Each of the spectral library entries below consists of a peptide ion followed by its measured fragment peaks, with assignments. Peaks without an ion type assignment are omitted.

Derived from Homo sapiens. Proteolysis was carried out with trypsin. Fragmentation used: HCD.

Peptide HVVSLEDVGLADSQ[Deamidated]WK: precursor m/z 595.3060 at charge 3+
110.072/11.2[immonium H] 129.103/13.2[y1-H2O] 143.119/14.6[internal-GL-CO] 147.114/9.4[y1] 159.093/12.0[immonium W] 171.114/5.3[internal-GL] 185.130/4.2[internal-LA] 187.110/23.0[internal-VS]
201.126/4.9[internal-SL] 209.141/18.2[a2] 215.104/4.0[internal-DV] 227.068/5.0[internal-ED-H2O] 237.137/26.3[b2] 245.079/5.0[internal-ED] 318.195/16.6[b3-H2O] 333.195/36.1[y2]
336.206/18.7[b3] 405.226/11.5[b4-H2O] 423.238/12.2[b4] 518.313/18.4[b5-H2O] 536.320/23.7[b5] 549.272/22.4[y4] 664.298/33.8[y5] 665.366/14.8[b6]
735.334/72.7[y6] 762.385/10.5[b7-H2O] 780.393/100.0[b7] 848.415/18.5[y7] 905.440/76.4[y8] 918.477/4.5[b9-H2O] 936.487/42.5[b9]
Probability: 99%

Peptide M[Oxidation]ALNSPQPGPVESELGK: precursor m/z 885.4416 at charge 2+
129.102/14.1[y1-H2O] 130.086/4.4[y1-NH3] 147.112/12.6[y1] 191.084/18.5[a2] 204.134/14.9[y2] 219.079/33.4[b2] 226.118/16.8[internal-PQ] 268.165/11.6[b3-CH4SO]
304.169/7.7[a3] 314.153/5.1[b3-H2O] 315.165/5.6[internal-LNS] 317.219/8.4[y3] 332.163/43.1[b3] 351.202/9.9[internal-PGPV] 382.210/5.1[b4-CH4SO] 446.208/9.2[b4]
469.242/7.1[b5-CH4SO] 480.243/15.9[internal-PGPVE] 515.228/5.3[b5-H2O] 533.237/15.9[b5] 533.294/9.9[y5] 662.338/3.8[y6] 741.326/6.5[b7-NH3] 858.455/14.2[y8]
915.486/5.7[y9] 994.530/6.8[y10-H2O] 1012.529/100.0[y10] 1123.572/11.7[y11-NH3] 1237.641/40.3[y12] 1324.677/14.5[y13] 1438.736/8.4[y14]
Probability: 99%

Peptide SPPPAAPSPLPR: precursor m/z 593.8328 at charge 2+
141.102/3.8[internal-PA-CO] 157.097/57.4[a2] 167.081/2.4[b2-H2O] 167.118/2.6[internal-PP-CO] 169.097/5.5[internal-PA] 175.119/4.6[y1] 185.092/31.0[b2] 195.113/3.5[internal-PP]
240.134/6.7[internal-PAA] 255.145/3.6[y2-NH3] 264.134/6.8[b3-H2O] 266.150/2.7[internal-PPA] 282.145/10.2[b3] 333.700/1.9[y6^2+] 337.186/7.9[internal-PPAA] 369.218/1.9[y7^2+]
453.264/10.9[y9^2+] 482.309/3.4[y4] 501.790/47.4[y10^2+] 503.261/2.0[b6-H2O] 521.271/2.6[b6] 550.316/6.9[y11^2+] 569.342/2.1[y5] 666.393/37.3[y6]
737.430/13.8[y7] 808.466/13.0[y8] 905.519/66.5[y9] 984.560/2.4[y10-H2O] 985.546/4.4[y10-NH3] 1002.572/100.0[y10]
Probability: 99%

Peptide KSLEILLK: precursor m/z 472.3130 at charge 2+
129.102/85.4[y1-H2O] 130.086/24.6[y1-NH3] 147.113/36.7[y1] 173.128/4.2[internal-SL-CO] 198.124/4.6[b2-H2O] 199.108/5.1[b2-NH3] 199.180/1.6[internal-IL-CO] 201.123/5.1[internal-SL]
216.134/5.0[b2] 227.174/3.4[internal-IL] 242.185/4.9[y2-H2O] 243.133/5.5[internal-LE] 260.196/22.0[y2] 312.156/1.4[internal-SLE-H2O] 312.191/1.4[b3-NH3] 329.217/1.4[b3]
330.165/15.2[internal-SLE] 356.217/10.3[internal-LEI] 373.280/15.2[y3] 440.248/1.6[b4-H2O] 441.235/5.9[b4-NH3] 443.249/19.8[internal-SLEI] 458.259/3.3[b4] 463.307/12.9[p-H2O^2+]
463.800/49.9[p-NH3^2+] 469.300/7.3[internal-LEIL] 486.364/14.2[y4] 543.347/2.8[a5] 553.337/3.2[b5-H2O] 554.319/8.9[b5-NH3] 571.345/15.7[b5] 615.409/12.8[y5]
656.433/4.3[a6] 666.416/5.2[b6-H2O] 667.402/8.3[b6-NH3] 684.428/24.5[b6] 728.490/32.8[y6] 769.514/3.4[a7] 779.500/4.1[b7-H2O] 797.511/17.9[b7]
815.521/100.0[y7]
Probability: 99%